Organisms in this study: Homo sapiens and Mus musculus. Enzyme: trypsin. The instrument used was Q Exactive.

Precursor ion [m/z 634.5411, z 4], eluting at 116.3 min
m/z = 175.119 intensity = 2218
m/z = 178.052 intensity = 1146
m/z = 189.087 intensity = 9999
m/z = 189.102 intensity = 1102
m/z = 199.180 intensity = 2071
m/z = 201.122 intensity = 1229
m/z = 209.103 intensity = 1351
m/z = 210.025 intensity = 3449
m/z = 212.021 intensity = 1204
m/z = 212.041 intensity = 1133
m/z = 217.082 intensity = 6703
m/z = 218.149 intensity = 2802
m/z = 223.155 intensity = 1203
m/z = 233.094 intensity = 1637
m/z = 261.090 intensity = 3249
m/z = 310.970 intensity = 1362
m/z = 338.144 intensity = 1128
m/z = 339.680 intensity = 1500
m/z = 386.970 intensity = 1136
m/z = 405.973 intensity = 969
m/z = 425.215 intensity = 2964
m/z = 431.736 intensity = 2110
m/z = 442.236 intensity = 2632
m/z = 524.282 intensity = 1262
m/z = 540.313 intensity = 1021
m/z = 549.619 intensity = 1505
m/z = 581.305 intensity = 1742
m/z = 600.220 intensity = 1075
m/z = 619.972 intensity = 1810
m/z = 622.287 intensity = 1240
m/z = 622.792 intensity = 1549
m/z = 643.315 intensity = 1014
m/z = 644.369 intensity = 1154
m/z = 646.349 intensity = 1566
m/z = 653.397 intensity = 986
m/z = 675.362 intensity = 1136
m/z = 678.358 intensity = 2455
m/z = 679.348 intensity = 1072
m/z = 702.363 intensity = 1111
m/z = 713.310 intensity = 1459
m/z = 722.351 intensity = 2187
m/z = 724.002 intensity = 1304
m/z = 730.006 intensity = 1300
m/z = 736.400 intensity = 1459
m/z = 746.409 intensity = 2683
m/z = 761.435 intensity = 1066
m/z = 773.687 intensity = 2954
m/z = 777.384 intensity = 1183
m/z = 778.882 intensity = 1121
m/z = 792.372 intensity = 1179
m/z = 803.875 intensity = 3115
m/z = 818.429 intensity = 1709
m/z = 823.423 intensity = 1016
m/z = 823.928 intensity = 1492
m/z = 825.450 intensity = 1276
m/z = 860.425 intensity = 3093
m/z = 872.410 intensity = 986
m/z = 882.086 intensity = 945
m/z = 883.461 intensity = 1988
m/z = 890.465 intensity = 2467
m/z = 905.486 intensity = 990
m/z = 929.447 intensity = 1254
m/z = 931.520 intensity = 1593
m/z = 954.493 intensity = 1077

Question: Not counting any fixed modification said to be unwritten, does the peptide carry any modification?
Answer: No.

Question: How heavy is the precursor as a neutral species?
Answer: Taking the proton mass 1.00728 off the m/z and then multiplying by 4 gives 2534.135 Da.

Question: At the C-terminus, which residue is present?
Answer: The residue is lysine (K).

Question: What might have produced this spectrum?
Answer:
#1 SEMEMAHLYSLCDAAHAQTEVAK (0.99)

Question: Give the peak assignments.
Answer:
189.087  a2
201.122  y2-NH3
217.082  b2
218.149  y2
442.236  y8^2
622.287  y12^2
622.792  y12^2 M+1
643.315  y18^3
675.362  y6
722.351  y14^2
730.006  y20^3
746.409  y7
773.687  y21^3
803.875  y15^2
860.425  y16^2
883.461  y8
954.493  y9

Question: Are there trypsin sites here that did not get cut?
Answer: No missed sites.

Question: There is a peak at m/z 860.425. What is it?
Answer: mz=860.425; ion=y16^2; description=the last 16 residues (LYSLCDAAHAQTEVAK), charge 2+